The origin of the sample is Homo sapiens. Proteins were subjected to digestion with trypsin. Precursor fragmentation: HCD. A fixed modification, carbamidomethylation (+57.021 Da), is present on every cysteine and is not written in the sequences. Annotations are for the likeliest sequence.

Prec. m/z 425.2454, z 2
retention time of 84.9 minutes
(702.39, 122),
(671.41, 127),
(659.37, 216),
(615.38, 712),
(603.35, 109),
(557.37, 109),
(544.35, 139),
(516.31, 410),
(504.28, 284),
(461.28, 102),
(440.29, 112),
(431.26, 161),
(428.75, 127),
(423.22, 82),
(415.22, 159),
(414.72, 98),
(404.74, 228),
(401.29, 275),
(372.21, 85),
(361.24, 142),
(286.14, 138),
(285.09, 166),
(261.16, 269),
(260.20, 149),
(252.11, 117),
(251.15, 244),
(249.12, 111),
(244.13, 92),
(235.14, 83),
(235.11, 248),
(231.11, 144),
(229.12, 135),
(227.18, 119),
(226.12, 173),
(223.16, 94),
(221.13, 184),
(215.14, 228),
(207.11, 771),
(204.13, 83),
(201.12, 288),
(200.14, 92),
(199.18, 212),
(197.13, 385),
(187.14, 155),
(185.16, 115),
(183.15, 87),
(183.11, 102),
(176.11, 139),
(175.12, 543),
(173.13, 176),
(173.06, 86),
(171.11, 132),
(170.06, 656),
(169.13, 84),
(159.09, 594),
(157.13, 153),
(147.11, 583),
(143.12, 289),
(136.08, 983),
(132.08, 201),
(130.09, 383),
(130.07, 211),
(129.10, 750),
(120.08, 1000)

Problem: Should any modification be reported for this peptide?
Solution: No, none to report.

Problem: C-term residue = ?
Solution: That is arginine (R).

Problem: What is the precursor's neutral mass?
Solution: 848.476 Da, found by subtracting 1.00728 from the m/z and multiplying the difference by 2.

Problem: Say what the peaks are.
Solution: imm. Y = 136.08, a2 = 207.11, y5 = 615.38, y1 = 175.12, y4 = 516.31, y3 = 401.29, b2 = 235.11

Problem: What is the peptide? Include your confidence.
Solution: AYVDLLR (very likely, 95%)

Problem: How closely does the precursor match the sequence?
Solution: The theoretical value, m/z 425.2451, yields a relative error of +0.8 ppm.